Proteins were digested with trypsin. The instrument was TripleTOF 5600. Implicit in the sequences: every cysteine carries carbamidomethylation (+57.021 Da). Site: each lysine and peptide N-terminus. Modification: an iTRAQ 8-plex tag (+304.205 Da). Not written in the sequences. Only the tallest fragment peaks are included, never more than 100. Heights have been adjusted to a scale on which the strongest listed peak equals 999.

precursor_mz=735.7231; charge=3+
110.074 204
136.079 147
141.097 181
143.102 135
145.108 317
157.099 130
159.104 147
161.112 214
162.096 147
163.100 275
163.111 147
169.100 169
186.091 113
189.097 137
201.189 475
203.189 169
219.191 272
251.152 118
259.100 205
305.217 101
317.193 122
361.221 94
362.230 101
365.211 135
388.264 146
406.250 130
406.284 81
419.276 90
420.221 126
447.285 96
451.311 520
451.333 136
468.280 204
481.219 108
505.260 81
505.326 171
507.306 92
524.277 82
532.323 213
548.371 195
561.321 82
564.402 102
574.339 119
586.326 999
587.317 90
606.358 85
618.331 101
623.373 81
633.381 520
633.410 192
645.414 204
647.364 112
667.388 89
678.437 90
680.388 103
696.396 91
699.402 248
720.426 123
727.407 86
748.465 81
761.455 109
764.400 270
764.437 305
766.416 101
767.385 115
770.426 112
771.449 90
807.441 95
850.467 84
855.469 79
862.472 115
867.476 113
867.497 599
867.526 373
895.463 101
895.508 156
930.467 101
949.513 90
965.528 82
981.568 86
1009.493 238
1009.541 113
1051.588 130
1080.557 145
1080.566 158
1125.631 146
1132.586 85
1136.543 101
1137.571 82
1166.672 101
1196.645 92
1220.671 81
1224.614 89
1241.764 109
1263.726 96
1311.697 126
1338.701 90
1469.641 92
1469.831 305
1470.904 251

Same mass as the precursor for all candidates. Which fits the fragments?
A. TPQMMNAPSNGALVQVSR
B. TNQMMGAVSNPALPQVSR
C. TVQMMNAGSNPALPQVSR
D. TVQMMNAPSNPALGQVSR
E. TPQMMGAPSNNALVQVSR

TVQMMNAGSNPALPQVSR, option C.

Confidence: 0.99
Matched peaks:
y5+	586.326
y8+	867.497
b3+	633.381
b4+	764.437
y6+	699.402
b6+	1009.493
internal-GSN	259.100
b2+	505.326
b7+	1080.557
b5+	895.463
y3+	361.221
y12+	1196.645
b9+	1224.614
internal-PALPQV	606.358
y8-NH3+	850.467
b8+	1137.571